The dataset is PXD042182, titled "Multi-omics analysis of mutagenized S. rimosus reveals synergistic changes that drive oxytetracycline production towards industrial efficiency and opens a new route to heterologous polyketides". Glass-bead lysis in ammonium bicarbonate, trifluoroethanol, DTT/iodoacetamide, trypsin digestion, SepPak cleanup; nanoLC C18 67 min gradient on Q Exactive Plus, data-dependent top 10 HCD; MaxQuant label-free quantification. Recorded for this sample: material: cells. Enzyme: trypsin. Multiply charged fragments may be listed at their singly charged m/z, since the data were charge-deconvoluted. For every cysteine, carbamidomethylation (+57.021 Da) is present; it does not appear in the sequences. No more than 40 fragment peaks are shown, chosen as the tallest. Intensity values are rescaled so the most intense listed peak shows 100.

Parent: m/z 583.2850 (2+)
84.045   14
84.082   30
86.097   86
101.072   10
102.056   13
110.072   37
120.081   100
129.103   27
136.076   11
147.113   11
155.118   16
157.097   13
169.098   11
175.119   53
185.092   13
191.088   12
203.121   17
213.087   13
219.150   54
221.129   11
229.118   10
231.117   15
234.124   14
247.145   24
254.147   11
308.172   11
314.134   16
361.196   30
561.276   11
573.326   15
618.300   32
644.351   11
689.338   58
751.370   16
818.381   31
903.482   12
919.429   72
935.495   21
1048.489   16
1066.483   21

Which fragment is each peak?
mz,ion
120.081,imm F
919.429,y8
689.338,y6
219.150,a2
175.119,y1
618.300,y5
818.381,y7
361.196,y2
247.145,b2
1048.489,y9-H2O
84.045,imm E-H2O
102.056,imm E
561.276,y4

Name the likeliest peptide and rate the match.
VFTEAGAEWR
Estimated probability: 0.99

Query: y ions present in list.
y1, y2, y4, y5, y6, y7 and y8.

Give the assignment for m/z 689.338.
The peak at m/z 689.338 is y6: the last 6 residues (AGAEWR), charge 1+.